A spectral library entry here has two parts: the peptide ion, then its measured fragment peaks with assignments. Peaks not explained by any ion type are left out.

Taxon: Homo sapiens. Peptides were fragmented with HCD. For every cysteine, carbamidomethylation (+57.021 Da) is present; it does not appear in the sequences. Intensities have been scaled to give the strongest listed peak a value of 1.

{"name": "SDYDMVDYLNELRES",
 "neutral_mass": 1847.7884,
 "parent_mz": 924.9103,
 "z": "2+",
 "data": [[136.076,0.67,"imm(Y)"],[175.073,0.07,"a2"],[203.067,0.23,"b2"],[228.135,0.08,"internal-LN"],[244.094,0.07,"internal-NE"],[247.076,0.05,"internal-DM"],[251.104,0.07,"internal-DY-CO"],[279.099,0.33,"internal-DY"],[346.144,0.07,"internal-DMV"],[391.197,0.22,"y3"],[410.141,0.08,"internal-YDM"],[481.159,0.39,"b4"],[504.282,0.10,"y4"],[612.200,0.30,"b5"],[633.315,0.09,"y5"],[711.272,0.09,"b6"],[747.364,0.47,"y6"],[860.448,0.35,"y7"],[1023.516,0.44,"y8"],[1138.541,1.00,"y9"],[1237.608,0.46,"y10"],[1368.632,0.25,"y11"]]}
Estimated confidence: 0.99

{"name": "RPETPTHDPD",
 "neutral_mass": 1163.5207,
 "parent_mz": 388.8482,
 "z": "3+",
 "data": [[110.072,0.19,"imm(H)"],[134.045,0.06,"y1"],[199.108,0.04,"internal-TP"],[213.087,0.09,"y2-H2O"],[231.098,0.44,"y2"],[236.151,0.04,"b2-H2O"],[237.135,0.05,"b2-NH3"],[239.115,0.11,"internal-TH"],[253.094,0.32,"internal-HD"],[254.162,1.00,"b2"],[332.142,0.07,"y6-H2O^2"],[336.131,0.06,"internal-THD-H2O"],[341.146,0.18,"y6^2"],[346.125,0.09,"y3"],[354.141,0.17,"internal-THD"],[355.210,0.09,"a3"],[365.194,0.55,"b3-H2O"],[383.204,0.86,"b3"],[401.206,0.04,"b7-H2O^2"],[451.195,0.50,"internal-PTHD"],[456.257,0.13,"a4"],[458.717,0.19,"b8-H2O^2"],[466.241,0.12,"b4-H2O"],[467.723,0.11,"b8^2"],[483.183,0.06,"y4"],[484.253,0.23,"b4"],[584.233,0.06,"y5"],[663.270,0.06,"y6-H2O"],[664.342,0.04,"b6-H2O"],[681.285,0.14,"y6"]]}
Estimated confidence: 0.99